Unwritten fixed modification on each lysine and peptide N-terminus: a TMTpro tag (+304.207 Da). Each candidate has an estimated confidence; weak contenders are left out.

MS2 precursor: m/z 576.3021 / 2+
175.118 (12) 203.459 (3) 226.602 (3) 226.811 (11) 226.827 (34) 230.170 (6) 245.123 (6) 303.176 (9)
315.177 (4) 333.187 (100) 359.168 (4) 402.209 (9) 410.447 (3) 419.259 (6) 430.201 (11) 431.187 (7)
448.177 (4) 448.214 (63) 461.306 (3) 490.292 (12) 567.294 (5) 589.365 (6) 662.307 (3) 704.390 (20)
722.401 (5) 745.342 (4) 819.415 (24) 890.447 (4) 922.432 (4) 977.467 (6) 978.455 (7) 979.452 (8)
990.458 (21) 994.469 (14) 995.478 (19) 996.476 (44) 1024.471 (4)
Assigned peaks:
175.118  y1 +R
333.187  y3 +AS
448.214  y4 +N(deam)
662.307  y6 +VD
419.259  b1 +N
490.292  b2 +A
589.365  b3 +V
704.390  b4 +D
819.415  b5 +N(deam)
890.447  b6 +A
977.467  b7 +S
245.123  y2-NH3
315.177  y3-H2O
430.201  y4-H2O
431.187  y4-NH3
567.294  precursor-H2O 2+
Candidate: NAVDN(deam)ASR (confidence 99%)
PTMs: deamidation on N5
Calculated monoisotopic mass: 1150.5903 Da
Precursor mass error: -0.6 ppm
Matched intensity: 57%
Backbone bonds with an ion: 7 of 7
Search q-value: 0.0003
Order not shown by the fragments: none

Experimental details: The sample was digested using trypsin. MS instrument: Orbitrap Fusion Lumos.